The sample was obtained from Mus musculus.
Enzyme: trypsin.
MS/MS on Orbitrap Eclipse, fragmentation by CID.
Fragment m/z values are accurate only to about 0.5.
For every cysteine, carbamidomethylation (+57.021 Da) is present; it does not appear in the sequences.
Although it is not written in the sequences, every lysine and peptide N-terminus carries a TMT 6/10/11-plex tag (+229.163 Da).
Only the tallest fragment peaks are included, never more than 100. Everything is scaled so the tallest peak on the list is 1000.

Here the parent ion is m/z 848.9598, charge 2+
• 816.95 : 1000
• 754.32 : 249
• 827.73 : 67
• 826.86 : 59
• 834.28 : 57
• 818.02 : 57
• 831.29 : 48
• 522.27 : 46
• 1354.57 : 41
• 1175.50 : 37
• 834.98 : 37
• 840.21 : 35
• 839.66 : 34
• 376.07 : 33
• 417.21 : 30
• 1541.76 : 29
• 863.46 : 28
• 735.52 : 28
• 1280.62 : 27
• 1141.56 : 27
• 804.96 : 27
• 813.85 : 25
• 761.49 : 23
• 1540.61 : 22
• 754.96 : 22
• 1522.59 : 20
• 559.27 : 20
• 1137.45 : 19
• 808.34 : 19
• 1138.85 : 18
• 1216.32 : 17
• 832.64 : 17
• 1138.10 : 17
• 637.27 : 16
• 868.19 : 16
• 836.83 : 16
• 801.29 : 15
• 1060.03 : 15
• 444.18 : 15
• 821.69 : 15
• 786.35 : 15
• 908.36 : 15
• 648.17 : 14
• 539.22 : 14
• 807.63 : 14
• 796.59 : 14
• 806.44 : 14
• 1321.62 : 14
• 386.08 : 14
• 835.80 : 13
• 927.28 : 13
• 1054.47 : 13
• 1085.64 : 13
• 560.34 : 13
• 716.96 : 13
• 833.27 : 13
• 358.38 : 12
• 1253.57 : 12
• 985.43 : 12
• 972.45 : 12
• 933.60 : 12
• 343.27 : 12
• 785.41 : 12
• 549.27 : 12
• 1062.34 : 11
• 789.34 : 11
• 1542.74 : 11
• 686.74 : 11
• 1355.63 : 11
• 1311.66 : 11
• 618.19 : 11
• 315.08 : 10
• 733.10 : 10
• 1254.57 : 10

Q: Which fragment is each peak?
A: 522.27 y4, 863.46 y7 +PED, 1354.57 y11, 735.52 b4, 834.28 b5 +V, 1175.50 b8 +PED, 1522.59 b11 +FIS, 1355.63 y11 iso1

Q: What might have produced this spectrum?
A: ITYQVPEDFISR
Assignment confidence: 0.95
Also possible: n/a